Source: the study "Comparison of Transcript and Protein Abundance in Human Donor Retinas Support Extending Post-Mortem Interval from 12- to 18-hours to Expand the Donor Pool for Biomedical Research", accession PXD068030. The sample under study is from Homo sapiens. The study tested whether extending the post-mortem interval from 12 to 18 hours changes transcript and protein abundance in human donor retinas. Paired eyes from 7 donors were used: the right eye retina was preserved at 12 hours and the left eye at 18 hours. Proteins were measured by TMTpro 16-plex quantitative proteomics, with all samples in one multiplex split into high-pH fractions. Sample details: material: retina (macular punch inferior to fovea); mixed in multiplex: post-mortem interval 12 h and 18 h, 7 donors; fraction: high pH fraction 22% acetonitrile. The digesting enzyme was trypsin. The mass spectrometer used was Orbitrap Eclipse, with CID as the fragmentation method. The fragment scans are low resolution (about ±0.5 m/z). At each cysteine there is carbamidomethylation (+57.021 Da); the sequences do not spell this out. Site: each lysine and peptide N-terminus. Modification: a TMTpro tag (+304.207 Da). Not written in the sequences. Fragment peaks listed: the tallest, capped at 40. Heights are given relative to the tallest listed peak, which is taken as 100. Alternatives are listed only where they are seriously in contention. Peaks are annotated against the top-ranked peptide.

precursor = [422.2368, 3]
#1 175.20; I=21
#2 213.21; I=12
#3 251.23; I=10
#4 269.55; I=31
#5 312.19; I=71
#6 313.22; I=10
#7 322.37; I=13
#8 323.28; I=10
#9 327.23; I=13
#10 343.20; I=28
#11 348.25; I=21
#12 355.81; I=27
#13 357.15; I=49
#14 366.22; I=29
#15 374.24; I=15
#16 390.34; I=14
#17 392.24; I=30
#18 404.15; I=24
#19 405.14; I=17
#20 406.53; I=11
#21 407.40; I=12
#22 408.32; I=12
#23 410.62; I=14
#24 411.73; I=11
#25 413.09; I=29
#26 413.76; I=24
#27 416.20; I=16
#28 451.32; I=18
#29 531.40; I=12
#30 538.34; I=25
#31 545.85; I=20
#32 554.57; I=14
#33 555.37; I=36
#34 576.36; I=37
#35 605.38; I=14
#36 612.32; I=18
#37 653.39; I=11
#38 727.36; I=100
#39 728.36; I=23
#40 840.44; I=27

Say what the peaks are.
175.20: y1
312.19: y2
538.34: y4
269.55: y4²⁺
653.39: y5
327.23: y5²⁺
355.81: y6²⁺
392.24: b1
555.37: b2
612.32: b3
727.36: b4
840.44: b5
545.85: b7²⁺
416.20: precursor-H2O³⁺
728.36: b4 iso1

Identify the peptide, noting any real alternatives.
SYGDILHR (confident, 99%)

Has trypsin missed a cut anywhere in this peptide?
No missed sites.

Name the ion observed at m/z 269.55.
m/z 269.55 is assigned as y4²⁺, that is, the last 4 residues (ILHR), charge 2+.